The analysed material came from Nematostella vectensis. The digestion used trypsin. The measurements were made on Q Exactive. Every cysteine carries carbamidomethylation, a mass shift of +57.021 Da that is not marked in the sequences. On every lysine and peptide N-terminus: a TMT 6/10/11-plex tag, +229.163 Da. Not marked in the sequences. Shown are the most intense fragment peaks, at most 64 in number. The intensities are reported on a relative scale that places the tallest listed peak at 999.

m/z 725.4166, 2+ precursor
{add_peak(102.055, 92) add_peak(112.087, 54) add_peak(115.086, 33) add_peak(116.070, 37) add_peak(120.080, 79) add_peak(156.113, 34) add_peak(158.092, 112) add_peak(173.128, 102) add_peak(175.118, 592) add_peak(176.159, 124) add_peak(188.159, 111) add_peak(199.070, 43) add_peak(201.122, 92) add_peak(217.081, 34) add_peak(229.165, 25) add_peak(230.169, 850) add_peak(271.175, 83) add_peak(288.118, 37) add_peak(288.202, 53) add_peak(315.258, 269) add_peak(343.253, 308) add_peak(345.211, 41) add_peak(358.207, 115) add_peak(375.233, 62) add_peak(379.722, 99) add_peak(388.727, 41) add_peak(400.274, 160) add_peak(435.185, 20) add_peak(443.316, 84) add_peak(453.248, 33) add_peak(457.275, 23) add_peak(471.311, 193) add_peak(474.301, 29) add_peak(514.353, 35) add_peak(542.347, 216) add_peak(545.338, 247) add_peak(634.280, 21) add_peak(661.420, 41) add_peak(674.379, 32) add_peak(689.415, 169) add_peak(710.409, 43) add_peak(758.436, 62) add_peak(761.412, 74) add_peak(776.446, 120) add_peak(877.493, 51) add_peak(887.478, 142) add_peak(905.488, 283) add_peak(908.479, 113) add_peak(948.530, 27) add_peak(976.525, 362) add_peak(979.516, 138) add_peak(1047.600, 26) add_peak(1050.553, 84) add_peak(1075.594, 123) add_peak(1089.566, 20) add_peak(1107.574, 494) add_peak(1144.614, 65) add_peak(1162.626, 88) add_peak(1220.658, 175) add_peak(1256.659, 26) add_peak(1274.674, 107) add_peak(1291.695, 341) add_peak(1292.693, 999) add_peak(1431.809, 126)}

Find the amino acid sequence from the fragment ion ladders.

The precursor, m/z 725.4166 with charge state 2+, has neutral mass 1448.819 Da.

In the y series, reading runs from the C-terminus and begins at water plus a proton (19.018):
y1 175.118: +156.100 = R
y2 288.202: +113.084 = L/I
y3 375.233: +87.031 = S
y4 474.301: +99.068 = V
y5 545.338: +71.037 = A
y6 674.379: +129.041 = E
y7 761.412: +87.033 = S
y8 908.479: +147.067 = F
y9 979.516: +71.037 = A
y10 1050.553: +71.037 = A
y11 1107.574: +57.021 = G
Delta (MH+ - last y): 342.25 = L/I with the terminal +229.16

b ladder, read from the N-terminal end, beginning with a proton (1.007):
b1 343.253: +342.246 = L/I with the terminal +229.16
b2 400.274: +57.021 = G
b3 471.311: +71.037 = A
b4 542.347: +71.036 = A
b5 689.415: +147.068 = F
b6 776.446: +87.031 = S
b7 905.488: +129.042 = E
b8 976.525: +71.037 = A
b9 1075.594: +99.069 = V
b10 1162.626: +87.032 = S
From the end of the b ladder to the whole peptide (MH+, less water): 269.19 = maybe L/I + R; order not shown

The matched peptide is LGAAFSEAVSLR, calculated mass 1448.819 Da. Note that the steps do not separate L from I.

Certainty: almost certain, 99%
Explained peaks: 102.055 -> imm. E, 112.087 -> imm. R-NH3, 120.080 -> imm. F, 158.092 -> y1-NH3, 173.128 -> internal SL-CO, 175.118 -> y1, 199.070 -> internal SE-H2O, 201.122 -> internal SL, 217.081 -> internal SE, 230.169 -> cleaved tag, 271.175 -> y2-NH3, 288.118 -> internal SEA, 288.202 -> y2, 315.258 -> a1, 343.253 -> b1, 358.207 -> y3-NH3, 375.233 -> y3, 400.274 -> b2, 435.185 -> internal AFSE, 443.316 -> a3, 457.275 -> y4-NH3, 471.311 -> b3, 474.301 -> y4, 514.353 -> a4, 542.347 -> b4, 545.338 -> y5, 661.420 -> a5, 674.379 -> y6, 689.415 -> b5, 758.436 -> b6-H2O, 761.412 -> y7, 776.446 -> b6, 877.493 -> a7, 887.478 -> b7-H2O, 905.488 -> b7, 908.479 -> y8, 948.530 -> a8, 976.525 -> b8, 979.516 -> y9, 1047.600 -> a9, 1050.553 -> y10, 1075.594 -> b9, 1089.566 -> y11-H2O, 1107.574 -> y11, 1144.614 -> b10-H2O, 1162.626 -> b10